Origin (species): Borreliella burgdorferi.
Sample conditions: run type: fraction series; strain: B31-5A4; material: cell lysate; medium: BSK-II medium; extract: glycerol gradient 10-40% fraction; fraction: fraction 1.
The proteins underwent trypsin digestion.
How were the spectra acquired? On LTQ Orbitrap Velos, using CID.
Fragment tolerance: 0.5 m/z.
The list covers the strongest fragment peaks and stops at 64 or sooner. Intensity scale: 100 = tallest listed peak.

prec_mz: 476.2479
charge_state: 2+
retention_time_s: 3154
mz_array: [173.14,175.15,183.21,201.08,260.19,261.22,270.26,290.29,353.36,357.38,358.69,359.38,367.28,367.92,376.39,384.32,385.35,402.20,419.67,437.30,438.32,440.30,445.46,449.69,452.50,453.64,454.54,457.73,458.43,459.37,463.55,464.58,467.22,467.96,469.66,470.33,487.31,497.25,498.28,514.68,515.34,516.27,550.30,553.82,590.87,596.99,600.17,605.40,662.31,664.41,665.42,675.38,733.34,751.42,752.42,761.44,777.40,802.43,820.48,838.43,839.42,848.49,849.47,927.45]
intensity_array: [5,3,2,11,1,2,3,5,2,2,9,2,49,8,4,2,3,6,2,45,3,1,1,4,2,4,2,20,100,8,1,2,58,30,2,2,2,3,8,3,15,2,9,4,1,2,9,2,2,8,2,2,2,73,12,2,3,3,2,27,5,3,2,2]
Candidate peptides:
* ISSNIFDR, secure, 99%
Matched intensity: 60%
Protein: Ribosome-recycling factor (frr, O51147)
Protein positions: 31-38
Organism: Borreliella burgdorferi
Fragment ions:
a2 173.14
y1 175.15
b2 201.08
b3-H2O 270.26
y2 290.29
y6-H2O²⁺ 367.28
y6²⁺ 376.39
b4-H2O 384.32
b4-NH3 385.35
b4 402.20
y3 437.30
y3 iso1 438.32
precursor-H2O²⁺ 467.22
a5 487.31
b5-H2O 497.25
b5-NH3 498.28
b5 515.34
b5 iso1 516.27
y4 550.30
y5 664.41
y5 iso1 665.42
y6-H2O 733.34
y6 751.42
y6 iso1 752.42
b7 777.40
y7 838.43
y7 iso1 839.42